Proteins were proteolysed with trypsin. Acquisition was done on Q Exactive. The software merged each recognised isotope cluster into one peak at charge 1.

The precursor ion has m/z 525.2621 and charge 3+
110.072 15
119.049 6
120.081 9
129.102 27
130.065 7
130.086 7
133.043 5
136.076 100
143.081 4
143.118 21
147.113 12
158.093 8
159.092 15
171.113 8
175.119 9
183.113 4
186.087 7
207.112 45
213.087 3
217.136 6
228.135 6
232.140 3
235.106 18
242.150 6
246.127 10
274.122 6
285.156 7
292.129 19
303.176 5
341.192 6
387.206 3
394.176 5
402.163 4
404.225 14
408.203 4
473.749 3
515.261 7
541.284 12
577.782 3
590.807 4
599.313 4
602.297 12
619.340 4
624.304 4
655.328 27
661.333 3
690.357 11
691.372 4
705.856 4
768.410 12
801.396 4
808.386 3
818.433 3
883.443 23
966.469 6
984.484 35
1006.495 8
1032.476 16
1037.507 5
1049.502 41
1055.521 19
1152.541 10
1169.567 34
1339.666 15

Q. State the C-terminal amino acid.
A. That is arginine (R).

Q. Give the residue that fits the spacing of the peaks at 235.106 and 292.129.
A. A residue mass of 57.021, that of glycine (G), matches the observed gap of 57.023.

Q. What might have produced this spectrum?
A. YAGINATDINHTAGR (confidence 99%)

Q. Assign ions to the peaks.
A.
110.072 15 immonium H
119.049 6 n/a
120.081 9 n/a
129.102 27 n/a
130.065 7 n/a
130.086 7 n/a
133.043 5 n/a
136.076 100 immonium Y
143.081 4 n/a
143.118 21 internal GI-CO
147.113 12 n/a
158.093 8 y1-NH3
159.092 15 n/a
171.113 8 internal GI
175.119 9 y1
183.113 4 n/a
186.087 7 internal NA
207.112 45 a2
213.087 3 n/a
217.136 6 n/a
228.135 6 internal IN
232.140 3 y2
235.106 18 b2
242.150 6 internal AGI
246.127 10 n/a
274.122 6 b3-H2O
285.156 7 internal GIN
292.129 19 b3
303.176 5 y3
341.192 6 n/a
387.206 3 b4-H2O
394.176 5 n/a
402.163 4 internal NATD
404.225 14 y4
408.203 4 n/a
473.749 3 n/a
515.261 7 n/a
541.284 12 y5
577.782 3 n/a
590.807 4 n/a
599.313 4 n/a
602.297 12 n/a
619.340 4 n/a
624.304 4 n/a
655.328 27 y6
661.333 3 y13-H2O++
690.357 11 n/a
691.372 4 n/a
705.856 4 y14++
768.410 12 y7
801.396 4 n/a
808.386 3 n/a
818.433 3 n/a
883.443 23 y8
966.469 6 y9-H2O
984.484 35 y9
1006.495 8 n/a
1032.476 16 n/a
1037.507 5 y10-H2O
1049.502 41 n/a
1055.521 19 y10
1152.541 10 b11-H2O
1169.567 34 y11
1339.666 15 y13

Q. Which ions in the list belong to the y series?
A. y1, y2, y3, y4, y5, y6, y7, y8, y9, y10, y11, y13 and y14.

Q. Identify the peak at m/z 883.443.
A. That's y8 at m/z 883.443, in other words the last 8 residues (DINHTAGR), charge 1+.